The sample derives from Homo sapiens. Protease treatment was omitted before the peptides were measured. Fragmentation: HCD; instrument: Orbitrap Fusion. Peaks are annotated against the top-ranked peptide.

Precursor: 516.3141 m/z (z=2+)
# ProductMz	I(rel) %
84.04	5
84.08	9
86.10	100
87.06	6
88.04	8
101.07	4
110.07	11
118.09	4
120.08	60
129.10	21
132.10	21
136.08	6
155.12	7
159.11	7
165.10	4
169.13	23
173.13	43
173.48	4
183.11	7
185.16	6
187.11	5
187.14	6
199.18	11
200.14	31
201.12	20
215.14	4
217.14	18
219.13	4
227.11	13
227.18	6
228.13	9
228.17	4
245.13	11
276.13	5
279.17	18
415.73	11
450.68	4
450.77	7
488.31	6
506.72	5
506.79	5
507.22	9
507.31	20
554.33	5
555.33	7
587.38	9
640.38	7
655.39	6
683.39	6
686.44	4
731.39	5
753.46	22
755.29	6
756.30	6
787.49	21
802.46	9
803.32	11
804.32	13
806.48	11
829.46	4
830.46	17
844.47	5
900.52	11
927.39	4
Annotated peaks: 132.10 -> y1 | 488.31 -> y4 | 587.38 -> y5 | 686.44 -> y6 | 787.49 -> y7 | 245.13 -> b2 | 900.52 -> b8 | 450.77 -> b8²⁺ | 227.18 -> y2-H2O | 655.39 -> b6-NH3 | 217.14 -> a2 | 507.31 -> p-H2O²⁺ | 84.08 -> immonium K-NH3 | 86.10 -> immonium L/I | 88.04 -> immonium D
Ranking:
* LMTVVKDLL	98%
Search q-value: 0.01
Source protein: ATP-dependent DNA/RNA helicase DHX36 (DHX36, Q9H2U1)
Organism: Homo sapiens